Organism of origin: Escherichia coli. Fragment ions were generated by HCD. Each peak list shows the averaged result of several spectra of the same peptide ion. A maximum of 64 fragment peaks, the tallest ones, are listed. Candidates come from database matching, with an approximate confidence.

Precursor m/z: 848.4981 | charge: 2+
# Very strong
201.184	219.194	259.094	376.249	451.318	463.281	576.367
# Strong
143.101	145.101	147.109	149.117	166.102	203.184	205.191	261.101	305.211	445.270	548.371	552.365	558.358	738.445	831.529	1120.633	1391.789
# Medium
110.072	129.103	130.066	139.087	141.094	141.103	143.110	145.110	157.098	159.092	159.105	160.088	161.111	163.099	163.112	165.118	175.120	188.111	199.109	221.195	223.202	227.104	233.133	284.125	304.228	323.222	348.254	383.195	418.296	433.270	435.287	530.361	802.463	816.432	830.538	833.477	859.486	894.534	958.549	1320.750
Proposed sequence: (+304.21)-ASIPEGVWTK(+304.21)
Estimated confidence: very strong
Next best: none close
Cleavages seen: 8 of 9
Species: Escherichia coli
Marked peaks:
  451.318 y1
  552.365 y2
  738.445 y3
  894.534 y5
  1120.633 y7
  1320.750 y9
  376.249 b1
  463.281 b2
  576.367 b3
  802.463 b5
  859.486 b6
  958.549 b7
  445.270 b2-18
  558.358 b3-18
  348.254 a1
  435.287 a2
  548.371 a3
  284.125 int PEG
  383.195 int PEGV
  159.092 immonium W
  305.211 whole tag